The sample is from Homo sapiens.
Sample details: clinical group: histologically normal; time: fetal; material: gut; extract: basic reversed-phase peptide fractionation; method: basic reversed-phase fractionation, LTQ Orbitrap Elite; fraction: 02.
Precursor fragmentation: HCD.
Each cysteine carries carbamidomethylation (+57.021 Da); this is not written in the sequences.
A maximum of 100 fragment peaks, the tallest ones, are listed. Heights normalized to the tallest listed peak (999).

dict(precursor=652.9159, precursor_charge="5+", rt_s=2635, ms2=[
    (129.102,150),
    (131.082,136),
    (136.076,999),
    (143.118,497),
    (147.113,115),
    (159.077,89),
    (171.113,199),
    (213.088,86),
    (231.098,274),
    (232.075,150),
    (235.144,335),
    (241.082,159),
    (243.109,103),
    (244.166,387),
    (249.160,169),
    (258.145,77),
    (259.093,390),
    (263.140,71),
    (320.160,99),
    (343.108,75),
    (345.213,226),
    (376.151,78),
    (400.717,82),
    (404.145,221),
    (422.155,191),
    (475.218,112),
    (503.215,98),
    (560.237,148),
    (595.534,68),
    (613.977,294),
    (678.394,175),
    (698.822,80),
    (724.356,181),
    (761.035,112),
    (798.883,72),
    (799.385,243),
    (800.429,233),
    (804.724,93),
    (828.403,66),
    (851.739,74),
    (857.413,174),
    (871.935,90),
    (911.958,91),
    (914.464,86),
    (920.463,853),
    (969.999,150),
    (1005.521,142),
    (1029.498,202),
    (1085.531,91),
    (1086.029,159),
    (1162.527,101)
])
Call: EEYVGLSANQCAVPAKDRVDCGYPHVTPK 99%
Mods: only the fixed ones; Monoisotopic mass: 3259.5390 Da; Precursor mass error: +1.3 ppm; Bond coverage: 14 of 28; Neutral mass: 3259.543 Da; Residues the ladder does not order: V4-L6, N9-Q10, A15-Y23, P24-V26
Assignments:
- y1-H2O, 129.10
- int(SA-CO), 131.08
- Imm-Y, 136.08
- int(GL-CO), 143.12
- y1, 147.11
- int(SA), 159.08
- int(GL), 171.11
- a2, 231.10
- int(CA), 232.08
- int(YV-CO), 235.14
- b2-H2O, 241.08
- int(NQ), 243.11
- y2, 244.17
- int(GLS), 258.15
- b2, 259.09
- int(YV), 263.14
- int(YVG), 320.16
- y3, 345.21
- b3-H2O, 404.15
- b3, 422.16
- b4-H2O, 503.22
- b5-H2O, 560.24
- y16 3+, 613.98
- y6, 678.39
- y21 3+, 804.72
- y22 3+, 828.40
- y23 3+, 857.41
- y15 2+, 871.94
- y16-NH3 2+, 911.96
- y16 2+, 920.46
- y17 2+, 970.00
- y18 2+, 1005.52
- y19 2+, 1085.53
- y19 2+ iso1, 1086.03